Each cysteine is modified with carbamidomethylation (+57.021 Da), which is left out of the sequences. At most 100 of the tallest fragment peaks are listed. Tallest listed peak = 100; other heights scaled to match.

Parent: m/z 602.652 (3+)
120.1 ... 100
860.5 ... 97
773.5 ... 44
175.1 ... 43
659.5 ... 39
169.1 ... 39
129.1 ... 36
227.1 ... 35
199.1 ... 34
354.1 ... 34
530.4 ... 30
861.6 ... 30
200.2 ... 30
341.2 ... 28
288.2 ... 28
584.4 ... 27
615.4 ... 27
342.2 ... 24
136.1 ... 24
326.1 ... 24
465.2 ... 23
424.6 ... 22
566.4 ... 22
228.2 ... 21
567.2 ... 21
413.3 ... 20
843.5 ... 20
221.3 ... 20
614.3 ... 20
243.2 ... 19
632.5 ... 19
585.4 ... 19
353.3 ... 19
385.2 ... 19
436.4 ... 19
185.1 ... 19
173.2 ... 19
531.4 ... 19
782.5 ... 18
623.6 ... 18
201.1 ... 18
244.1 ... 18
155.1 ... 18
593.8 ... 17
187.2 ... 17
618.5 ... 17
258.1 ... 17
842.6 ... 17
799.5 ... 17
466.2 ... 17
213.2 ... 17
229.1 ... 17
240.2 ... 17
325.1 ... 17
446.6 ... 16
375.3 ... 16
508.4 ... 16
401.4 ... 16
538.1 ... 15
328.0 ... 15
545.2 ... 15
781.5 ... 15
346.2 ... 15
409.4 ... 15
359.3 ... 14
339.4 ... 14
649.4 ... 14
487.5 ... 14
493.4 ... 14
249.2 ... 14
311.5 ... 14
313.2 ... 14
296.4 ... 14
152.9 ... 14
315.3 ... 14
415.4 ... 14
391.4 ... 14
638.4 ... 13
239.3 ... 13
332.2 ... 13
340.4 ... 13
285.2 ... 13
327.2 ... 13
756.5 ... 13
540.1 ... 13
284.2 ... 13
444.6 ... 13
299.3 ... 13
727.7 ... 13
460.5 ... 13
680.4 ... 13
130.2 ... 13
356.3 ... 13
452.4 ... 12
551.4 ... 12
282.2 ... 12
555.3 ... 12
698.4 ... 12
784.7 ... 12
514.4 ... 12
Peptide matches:
1) QKVNLDTFSNEEILR	high, 99%
Modified residues: none | Formula: C78H128N22O27 | From protein: DNA-directed RNA polymerase subunit beta (rpoB, P57146) | Protein positions: 1157-1171 | Measured neutral mass: 1804.934 Da | Residues the ladder does not order: Q1-K2, N4-D6
Peak identities: 120.1 is Imm-F | 129.1 is b2(2+) | 175.1 is y1 | 288.2 is y2 | 356.3 is b3 | 401.4 is y3 | 530.4 is y4 | 566.4 is b5-NH3 | 659.5 is y5 | 680.4 is b6-H2O | 698.4 is b6 | 773.5 is y6 | 799.5 is b7 | 860.5 is y7 | 861.6 is y7+i

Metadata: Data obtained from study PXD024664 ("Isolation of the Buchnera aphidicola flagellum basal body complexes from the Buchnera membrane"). The origin of the sample is Buchnera aphidicola str. APS (Acyrthosiphon pisum). Tests a procedure to isolate flagellum basal body complexes from the membrane of the aphid endosymbiont Buchnera aphidicola. Samples were taken at five successive purification steps (lysate, pH 10, first spin, third spin, final pellet) and analysed by proteomics to follow the enrichment of flagellum-related proteins. The sample: strain: APS (symbiont of Acyrthosiphon pisum); material: Buchnera cells isolated from pea aphids; host: Acyrthosiphon pisum line LSR1, 4th instar. Proteins were digested with trypsin. Acquisition instrument: Orbitrap Fusion. Fragment tolerance: 0.5 m/z.